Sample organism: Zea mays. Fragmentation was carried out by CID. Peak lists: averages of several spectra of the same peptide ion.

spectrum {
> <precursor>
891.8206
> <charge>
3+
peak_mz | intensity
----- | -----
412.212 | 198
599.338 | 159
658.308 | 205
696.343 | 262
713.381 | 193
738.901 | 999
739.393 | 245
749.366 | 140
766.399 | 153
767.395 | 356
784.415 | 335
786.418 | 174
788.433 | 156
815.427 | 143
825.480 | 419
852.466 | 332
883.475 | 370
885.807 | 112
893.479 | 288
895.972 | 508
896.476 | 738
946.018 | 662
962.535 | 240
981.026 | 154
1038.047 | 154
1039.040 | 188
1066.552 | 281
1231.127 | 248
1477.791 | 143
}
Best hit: VLDLTGNAVSGAVPGAAFAHPALQQLR [high]
Molecular formula: C119H193N35O35
Calculated monoisotopic mass: 2672.4398 Da
Share of listed intensity explained: 77%
Cleavages seen: 11 of 26
Identified fragments:
- b6+, 599.338
- b7-NH3+, 696.343
- b7+, 713.381
- y14++, 738.901
- y14++ isotope, 739.393
- b8-H2O+, 766.399
- b8-NH3+, 767.395
- b8+, 784.415
- y15++, 788.433
- y16-NH3++, 815.427
- y7+, 825.480
- y17++, 852.466
- b9+, 883.475
- precursor-H2O+++, 885.807
- y18++, 895.972
- y18++ isotope, 896.476
- y8+, 962.535
- y20++, 981.026
- y21++, 1038.047
- y22++, 1066.552
- y25++, 1231.127